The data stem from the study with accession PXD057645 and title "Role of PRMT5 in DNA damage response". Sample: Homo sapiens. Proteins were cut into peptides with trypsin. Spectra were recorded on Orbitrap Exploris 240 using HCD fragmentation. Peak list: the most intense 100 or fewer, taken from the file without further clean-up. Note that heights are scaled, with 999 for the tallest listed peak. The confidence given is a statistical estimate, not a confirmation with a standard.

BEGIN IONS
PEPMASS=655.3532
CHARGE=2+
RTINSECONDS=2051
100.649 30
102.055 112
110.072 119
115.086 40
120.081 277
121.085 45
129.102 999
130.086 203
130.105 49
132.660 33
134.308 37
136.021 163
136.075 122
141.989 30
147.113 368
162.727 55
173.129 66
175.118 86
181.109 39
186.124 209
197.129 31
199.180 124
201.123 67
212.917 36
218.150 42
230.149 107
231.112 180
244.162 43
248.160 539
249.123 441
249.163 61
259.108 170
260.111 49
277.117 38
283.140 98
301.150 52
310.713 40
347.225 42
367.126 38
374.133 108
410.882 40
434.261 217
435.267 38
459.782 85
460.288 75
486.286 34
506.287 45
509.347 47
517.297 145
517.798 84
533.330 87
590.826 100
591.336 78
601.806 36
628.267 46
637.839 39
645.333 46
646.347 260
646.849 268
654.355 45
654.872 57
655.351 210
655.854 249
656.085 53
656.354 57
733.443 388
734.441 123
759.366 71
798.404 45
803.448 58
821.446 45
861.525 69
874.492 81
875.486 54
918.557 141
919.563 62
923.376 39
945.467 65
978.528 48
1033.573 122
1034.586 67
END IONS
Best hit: EFDGKSLVSVTK - 0.99
PTMs: none | Theoretical neutral mass: 1308.6925 Da | Error: -0.5 ppm | Cleavages seen: 10 of 11 | Precursor neutral mass: 1308.692 Da | Residues the ladder does not order: S6-L7
Peak identities: 102.055 -> a1, 120.081 -> Imm-F, 121.085 -> Imm-F isotope, 129.102 -> y1-H2O, 130.086 -> y1-NH3, 130.105 -> y1-H2O isotope, 147.113 -> y1, 173.129 -> int. SL-CO, 186.124 -> int. GK, 201.123 -> int. SL, 230.149 -> y2-H2O, 248.160 -> y2, 249.123 -> a2, 249.163 -> y2 isotope, 259.108 -> b2-H2O, 260.111 -> b2-H2O isotope, 277.117 -> b2, 301.150 -> int. DGK, 347.225 -> y3, 374.133 -> b3-H2O, 434.261 -> y4, 435.267 -> y4 isotope, 459.782 -> y9++, 517.297 -> y10++, 517.798 -> y10++ isotope, 533.330 -> y5, 590.826 -> y11++, 646.347 -> precursor-H2O++, 646.849 -> precursor-NH3++, 655.351 -> precursor++, 655.854 -> precursor++ isotope, 656.354 -> precursor++ 2nd isotope, 733.443 -> y7, 734.441 -> y7 isotope, 759.366 -> b7-H2O, 861.525 -> y8, 918.557 -> y9, 919.563 -> y9 isotope, 945.467 -> b9-H2O, 1033.573 -> y10